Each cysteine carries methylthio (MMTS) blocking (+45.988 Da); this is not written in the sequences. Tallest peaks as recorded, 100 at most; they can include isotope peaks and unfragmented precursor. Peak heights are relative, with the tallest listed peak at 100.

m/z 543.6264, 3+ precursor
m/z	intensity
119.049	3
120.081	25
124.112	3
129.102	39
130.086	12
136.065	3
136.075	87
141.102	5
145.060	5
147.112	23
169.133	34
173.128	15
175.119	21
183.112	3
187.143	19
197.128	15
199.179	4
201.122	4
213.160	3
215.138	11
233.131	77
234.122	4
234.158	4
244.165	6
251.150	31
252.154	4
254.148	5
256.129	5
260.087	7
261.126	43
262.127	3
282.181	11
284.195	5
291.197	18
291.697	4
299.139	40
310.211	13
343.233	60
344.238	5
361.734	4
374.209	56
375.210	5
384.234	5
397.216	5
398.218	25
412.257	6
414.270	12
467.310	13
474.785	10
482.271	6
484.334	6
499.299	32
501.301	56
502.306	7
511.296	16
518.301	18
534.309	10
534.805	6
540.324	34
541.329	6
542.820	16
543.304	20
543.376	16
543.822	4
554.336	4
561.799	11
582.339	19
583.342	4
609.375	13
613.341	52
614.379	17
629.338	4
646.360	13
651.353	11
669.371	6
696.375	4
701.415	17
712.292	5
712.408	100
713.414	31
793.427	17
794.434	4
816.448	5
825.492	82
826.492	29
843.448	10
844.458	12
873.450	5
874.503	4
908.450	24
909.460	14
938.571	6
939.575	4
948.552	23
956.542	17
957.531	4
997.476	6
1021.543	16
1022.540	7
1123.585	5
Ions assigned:
147.112: y1 +K
343.233: y3 +PV
414.270: y4 +A
501.301: y5 +S
614.379: y6 +I
701.415: y7 +S
816.448: y8 +D
251.150: b2 +LH
398.218: b3 +F
511.296: b4 +L
582.339: b5 +A
669.371: b6 +S
129.102: y1-18
130.086: y1-17
651.353: b6-18
997.476: b10-18
256.129: internal SAP
260.087: internal SGD
120.081: immonium F
252.154: b2 iso1
344.238: y3 iso1
502.306: y5 iso1
583.342: b5 iso1
Call: LHFLASSGDSISAPVK, near certain, 99%
Formula: C73H117N19O23 | Monoisotopic mass: 1627.8570 Da | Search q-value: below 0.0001 | Protein: Mitochondrial inner membrane i-AAA protease supercomplex subunit MGR1 (MGR1, P25573) | Residues: 321-336 | Precursor neutral mass: 1627.857 Da

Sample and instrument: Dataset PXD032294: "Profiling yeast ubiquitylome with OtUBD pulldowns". The sample is from Saccharomyces cerevisiae. Conditions of this sample: material: whole cell lysate, affinity pulldown eluate; medium: YPD; time: mid-exponential phase. Enzyme used for proteolysis: trypsin. MS/MS acquired on Q Exactive.